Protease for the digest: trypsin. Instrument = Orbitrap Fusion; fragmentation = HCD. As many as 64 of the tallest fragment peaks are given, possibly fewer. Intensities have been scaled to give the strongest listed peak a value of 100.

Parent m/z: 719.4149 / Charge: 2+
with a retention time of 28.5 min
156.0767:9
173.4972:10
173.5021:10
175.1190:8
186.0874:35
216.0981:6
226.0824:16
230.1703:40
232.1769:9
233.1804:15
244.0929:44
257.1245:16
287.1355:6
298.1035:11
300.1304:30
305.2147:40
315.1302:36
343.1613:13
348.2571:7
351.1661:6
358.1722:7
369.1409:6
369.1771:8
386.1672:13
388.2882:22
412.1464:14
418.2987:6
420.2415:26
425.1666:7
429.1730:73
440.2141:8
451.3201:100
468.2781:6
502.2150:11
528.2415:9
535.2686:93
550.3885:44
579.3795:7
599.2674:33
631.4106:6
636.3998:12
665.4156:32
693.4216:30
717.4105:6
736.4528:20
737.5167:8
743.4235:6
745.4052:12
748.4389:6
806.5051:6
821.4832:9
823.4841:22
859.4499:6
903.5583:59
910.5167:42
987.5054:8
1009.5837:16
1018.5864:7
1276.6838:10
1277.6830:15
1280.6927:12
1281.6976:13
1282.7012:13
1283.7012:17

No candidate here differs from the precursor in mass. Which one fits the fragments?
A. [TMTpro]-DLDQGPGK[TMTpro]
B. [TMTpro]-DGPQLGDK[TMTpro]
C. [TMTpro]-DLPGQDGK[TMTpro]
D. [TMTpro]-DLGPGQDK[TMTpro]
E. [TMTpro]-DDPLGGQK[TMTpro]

E: [TMTpro]-DDPLGGQK[TMTpro].

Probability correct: 99%
Peaks accounted for:
- y1, 451.3201
- y2, 579.3795
- y3, 636.3998
- y4, 693.4216
- y5, 806.5051
- y6, 903.5583
- y7, 1018.5864
- b1, 420.2415
- b2, 535.2686
- b4, 745.4052
- b6, 859.4499
- b7, 987.5054
- a4, 717.4105
- cleaved tag, 305.2147